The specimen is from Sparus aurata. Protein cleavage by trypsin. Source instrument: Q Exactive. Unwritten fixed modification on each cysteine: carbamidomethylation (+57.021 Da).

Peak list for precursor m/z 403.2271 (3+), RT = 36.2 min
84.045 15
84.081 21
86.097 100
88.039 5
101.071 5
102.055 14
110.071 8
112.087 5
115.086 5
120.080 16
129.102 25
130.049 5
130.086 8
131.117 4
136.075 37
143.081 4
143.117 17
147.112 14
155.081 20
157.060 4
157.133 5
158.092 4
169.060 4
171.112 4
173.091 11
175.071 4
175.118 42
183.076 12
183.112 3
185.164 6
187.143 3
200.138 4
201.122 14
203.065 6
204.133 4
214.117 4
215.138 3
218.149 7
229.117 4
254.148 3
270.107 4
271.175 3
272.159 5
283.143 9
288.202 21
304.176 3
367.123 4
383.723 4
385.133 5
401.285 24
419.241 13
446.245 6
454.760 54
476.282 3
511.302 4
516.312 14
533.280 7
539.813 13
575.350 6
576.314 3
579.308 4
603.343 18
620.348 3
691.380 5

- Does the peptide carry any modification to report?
  Yes, list acetylation on the N-terminus.

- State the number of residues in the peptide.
  Residue count: 11.

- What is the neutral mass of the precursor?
  1206.659 Da, i.e. (m/z − 1.00728) × 3.

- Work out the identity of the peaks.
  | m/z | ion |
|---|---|
| 175.118 | y1 +R |
| 383.723 | y6^2 |
| 419.241 | y7^2 +A |
| 454.760 | y8^2 +A |
| 511.302 | y9^2 +I |
| 539.813 | y10^2 +G |
| 130.049 | b1 +[+42.0106]-S |
| 158.092 | y1-NH3 |
| 579.308 | y4-NH3 |
| 446.245 | y8-NH3^2 |
| 169.060 | b2-H2O |
| 102.055 | a1 |
| 272.159 | a3 |
| 214.117 | internal-AAA |
| 84.045 | Imm-Q-NH3 |
| 86.097 | Imm-L/I |
| 101.071 | Imm-Q |
| 110.071 | Imm-H |
| 112.087 | Imm-R-NH3 |

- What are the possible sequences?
  [+42.0106]-SGIAAAVQHRR [high, 99%]

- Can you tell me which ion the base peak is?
  Peak m/z 86.097 -> Imm-L/I: the immonium ion of leucine or isoleucine.

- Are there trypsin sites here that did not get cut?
  The sequence shows 1: after R10.

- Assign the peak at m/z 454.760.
  m/z 454.760 is identified as y8^2, representing the last 8 residues (AAAVQHRR), charge 2+.